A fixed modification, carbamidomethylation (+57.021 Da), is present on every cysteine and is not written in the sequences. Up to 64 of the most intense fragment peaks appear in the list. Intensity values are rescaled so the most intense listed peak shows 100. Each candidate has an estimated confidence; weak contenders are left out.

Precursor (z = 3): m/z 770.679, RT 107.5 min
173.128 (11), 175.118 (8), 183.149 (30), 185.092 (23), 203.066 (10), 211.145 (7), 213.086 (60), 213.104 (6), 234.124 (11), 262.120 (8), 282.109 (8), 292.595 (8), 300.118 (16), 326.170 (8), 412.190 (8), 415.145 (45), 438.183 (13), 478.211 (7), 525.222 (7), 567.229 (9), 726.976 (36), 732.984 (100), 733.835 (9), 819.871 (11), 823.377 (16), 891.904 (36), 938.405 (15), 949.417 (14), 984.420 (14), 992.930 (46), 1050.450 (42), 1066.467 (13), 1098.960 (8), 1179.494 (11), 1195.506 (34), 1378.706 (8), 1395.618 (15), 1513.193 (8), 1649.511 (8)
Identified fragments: 438.183 -> y3 +CMK | 567.229 -> y4 +E | 823.377 -> y6 +KQ | 412.190 -> y6(2+) | 938.405 -> y7 +D | 1066.467 -> y8 +Q | 1195.506 -> y9 +E | 1395.618 -> y11 +SI | 733.835 -> y12(2+) +A | 819.871 -> y14(2+) +TA | 891.904 -> y16(2+) +GS | 949.417 -> y17(2+) +D | 992.930 -> y18(2+) +S | 1050.450 -> y19(2+) +D | 1098.960 -> y20(2+) +P | 732.984 -> y20(3+) | 211.145 -> b2 +LP | 326.170 -> b3 +D | 525.222 -> y8-NH3(2+) | 984.420 -> b11-H2O | 183.149 -> a2 | 185.092 -> int. PD-CO | 203.066 -> int. DS | 213.086 -> int. PD | 282.109 -> int. PDS-H2O | 300.118 -> int. PDS | 415.145 -> int. PDSD
Leading candidate: LPDSDGSTAASIEQDKQECMK (99%)
PTMs: only the fixed ones; Molecular formula: C92H152N26O39S2; Monoisotopic mass: 2309.0151 Da; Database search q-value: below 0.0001; Neutral mass: 2309.015 Da

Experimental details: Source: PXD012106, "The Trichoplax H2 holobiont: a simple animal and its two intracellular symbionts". Species of origin: Trichoplax sp. H2. Recorded for this sample: material: whole animals. Proteins were proteolysed with trypsin. Measured on Q Exactive (HCD).